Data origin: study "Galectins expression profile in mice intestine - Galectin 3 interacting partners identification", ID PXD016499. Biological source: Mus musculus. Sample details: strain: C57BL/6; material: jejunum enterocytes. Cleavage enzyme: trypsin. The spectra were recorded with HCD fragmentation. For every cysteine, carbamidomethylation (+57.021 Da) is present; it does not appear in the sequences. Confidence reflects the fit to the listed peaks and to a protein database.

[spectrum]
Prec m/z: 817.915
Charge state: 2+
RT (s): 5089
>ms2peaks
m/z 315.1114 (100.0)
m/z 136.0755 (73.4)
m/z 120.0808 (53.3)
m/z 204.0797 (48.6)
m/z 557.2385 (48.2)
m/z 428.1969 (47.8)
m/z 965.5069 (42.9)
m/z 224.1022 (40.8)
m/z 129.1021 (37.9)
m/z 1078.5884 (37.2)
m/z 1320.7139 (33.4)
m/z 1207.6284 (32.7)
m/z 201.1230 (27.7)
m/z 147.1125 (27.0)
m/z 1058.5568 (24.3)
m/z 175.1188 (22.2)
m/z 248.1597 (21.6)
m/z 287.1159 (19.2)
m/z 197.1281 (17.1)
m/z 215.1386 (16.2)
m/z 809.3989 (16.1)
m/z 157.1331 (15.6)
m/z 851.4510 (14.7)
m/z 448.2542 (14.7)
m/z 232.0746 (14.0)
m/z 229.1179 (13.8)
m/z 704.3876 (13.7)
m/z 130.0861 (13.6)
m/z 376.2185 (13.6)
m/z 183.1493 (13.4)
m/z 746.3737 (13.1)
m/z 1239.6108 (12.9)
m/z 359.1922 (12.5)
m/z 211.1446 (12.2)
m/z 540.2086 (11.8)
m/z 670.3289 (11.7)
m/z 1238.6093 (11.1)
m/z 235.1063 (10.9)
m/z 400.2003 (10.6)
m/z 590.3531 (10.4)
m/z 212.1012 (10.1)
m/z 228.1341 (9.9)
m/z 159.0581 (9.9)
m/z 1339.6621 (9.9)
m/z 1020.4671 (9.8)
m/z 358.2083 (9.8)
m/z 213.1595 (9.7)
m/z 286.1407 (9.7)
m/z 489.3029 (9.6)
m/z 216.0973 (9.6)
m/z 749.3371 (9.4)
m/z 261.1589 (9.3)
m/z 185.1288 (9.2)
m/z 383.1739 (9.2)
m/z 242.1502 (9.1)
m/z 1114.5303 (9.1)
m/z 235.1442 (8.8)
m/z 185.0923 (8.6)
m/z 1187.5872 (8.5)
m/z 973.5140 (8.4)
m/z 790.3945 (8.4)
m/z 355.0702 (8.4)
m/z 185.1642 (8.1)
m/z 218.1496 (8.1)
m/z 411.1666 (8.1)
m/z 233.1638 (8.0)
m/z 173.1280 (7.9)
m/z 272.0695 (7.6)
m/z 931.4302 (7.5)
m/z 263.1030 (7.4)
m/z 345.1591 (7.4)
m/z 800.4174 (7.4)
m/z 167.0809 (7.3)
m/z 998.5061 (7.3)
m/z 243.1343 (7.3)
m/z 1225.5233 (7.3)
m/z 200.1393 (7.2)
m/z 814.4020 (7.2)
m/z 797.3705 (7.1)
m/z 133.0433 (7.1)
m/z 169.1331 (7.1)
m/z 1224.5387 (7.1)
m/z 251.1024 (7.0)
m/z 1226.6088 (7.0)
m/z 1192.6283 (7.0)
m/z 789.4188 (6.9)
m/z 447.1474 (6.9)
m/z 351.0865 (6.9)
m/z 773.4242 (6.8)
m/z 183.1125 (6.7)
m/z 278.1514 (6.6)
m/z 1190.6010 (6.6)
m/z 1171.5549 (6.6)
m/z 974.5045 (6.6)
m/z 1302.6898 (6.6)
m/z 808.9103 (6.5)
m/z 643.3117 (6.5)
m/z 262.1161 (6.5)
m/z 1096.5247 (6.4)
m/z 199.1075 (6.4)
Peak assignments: 147.1125: y_1; 248.1597: y_2; 376.2185: y_3; 489.3029: y_4; 590.3531: y_5; 704.3876: y_6; 965.5069: y_8; 1078.5884: y_9; 1207.6284: y_10; 1320.7139: y_11; 315.1114: b_2; 428.1969: b_3; 557.2385: b_4; 931.4302: b_7; 129.1021: y_1-H2O; 130.0861: y_1-NH3; 358.2083: y_3-H2O; 359.1922: y_3-NH3; 1190.6010: y_10-NH3; 411.1666: b_3-NH3; 540.2086: b_4-NH3; 159.0581: a_1; 287.1159: a_2; 400.2003: a_3; 808.9103: prec-H2O++; 809.3989: prec-NH3++; 197.1281: internal TL-H2O; 200.1393: internal IN-CO; 215.1386: internal TL; 216.0973: internal NT; 228.1341: internal IN; 242.1502: internal QL; 243.1343: internal LE; 262.1161: internal NF; 120.0808: imm(F); 133.0433: imm(C(cam))
Call: (+26)-CQLEINFNTLQTK 90%
Modified residues: an acetaldehyde adduct on the N-terminus | Explained intensity: 50% | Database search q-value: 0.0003 | Observed mass: 1633.815 Da